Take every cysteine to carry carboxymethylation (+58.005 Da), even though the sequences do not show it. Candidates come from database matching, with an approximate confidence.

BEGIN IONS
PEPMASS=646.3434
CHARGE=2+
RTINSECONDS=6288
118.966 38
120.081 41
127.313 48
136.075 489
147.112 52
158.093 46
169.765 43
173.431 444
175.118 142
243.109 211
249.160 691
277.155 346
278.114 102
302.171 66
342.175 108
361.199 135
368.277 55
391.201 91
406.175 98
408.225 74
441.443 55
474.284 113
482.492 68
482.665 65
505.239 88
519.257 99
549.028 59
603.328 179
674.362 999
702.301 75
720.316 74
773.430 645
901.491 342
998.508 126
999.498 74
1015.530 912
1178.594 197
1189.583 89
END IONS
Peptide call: IYNQVAELWR (99%)
Elemental formula: C60H90N16O16 | Error: +0.1 ppm | Explained intensity: 81% | Backbone bonds with an ion: 9 of 9 | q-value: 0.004 | Precursor neutral mass: 1290.672 Da
Annotated peaks: 674.362 = y5; 1015.530 = y8; 249.160 = a2; 773.430 = y6; 136.075 = Y immonium; 277.155 = b2; 901.491 = y7; 243.109 = NQ internal; 1178.594 = y9; 603.328 = y4; 175.118 = y1; 361.199 = y2; 998.508 = y8-NH3; 474.284 = y3; 342.175 = NQV internal; 278.114 = YN internal; 519.257 = b4; 406.175 = YNQ internal; 391.201 = b3; 505.239 = YNQV internal; 158.093 = y1-NH3

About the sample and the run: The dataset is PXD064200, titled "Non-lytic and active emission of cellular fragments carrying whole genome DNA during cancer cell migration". Species sampled: Mus musculus. EV proteins from 200 ml conditioned medium; 20 µg in-gel stacking, DTT reduction, alkylation, trypsin; C18 nanoLC 3 h gradient; Orbitrap Fusion DDA, MS1 120k, HCD 15k, top speed. Protease: trypsin. The instrument in this experiment was Orbitrap Fusion.